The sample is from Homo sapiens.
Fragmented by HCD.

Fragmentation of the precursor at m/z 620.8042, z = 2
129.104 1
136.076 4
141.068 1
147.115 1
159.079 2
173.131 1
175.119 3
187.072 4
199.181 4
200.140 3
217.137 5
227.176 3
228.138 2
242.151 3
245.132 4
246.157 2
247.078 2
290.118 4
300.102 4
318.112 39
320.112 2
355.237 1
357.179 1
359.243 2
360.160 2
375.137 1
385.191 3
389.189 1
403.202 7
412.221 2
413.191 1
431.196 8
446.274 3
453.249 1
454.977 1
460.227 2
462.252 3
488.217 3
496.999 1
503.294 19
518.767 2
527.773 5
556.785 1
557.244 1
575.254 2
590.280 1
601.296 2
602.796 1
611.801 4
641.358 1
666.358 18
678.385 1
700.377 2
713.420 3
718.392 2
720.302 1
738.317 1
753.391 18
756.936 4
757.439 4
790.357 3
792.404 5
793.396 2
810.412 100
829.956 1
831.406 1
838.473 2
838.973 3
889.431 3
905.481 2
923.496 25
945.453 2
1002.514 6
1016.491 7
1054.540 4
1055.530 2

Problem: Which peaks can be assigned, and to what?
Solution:
175.119,y1
246.157,y2
359.243,y3
446.274,y4
503.294,y5
666.358,y6
753.391,y7
810.412,y8
923.496,y9
462.252,y9^2
1054.540,y10
527.773,y10^2
187.072,b2
318.112,b3
431.196,b4
488.217,b5
575.254,b6
738.317,b7
792.404,y8-18
905.481,y9-18
453.249,y9-18^2
518.767,y10-18^2
300.102,b3-18
557.244,b6-18
720.302,b7-18
159.079,a2
290.118,a3
403.202,a4
460.227,a5
611.801,precursor-18^2
217.137,int(ML-28)
245.132,int(ML)
360.160,int(DML)
389.189,int(MLGS)
136.076,immonium Y

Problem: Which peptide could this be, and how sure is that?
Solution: ADMLGSYGSLAR (prob. 0.99)

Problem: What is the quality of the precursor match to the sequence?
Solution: The computed m/z is 620.8032; the error is therefore +1.7 ppm.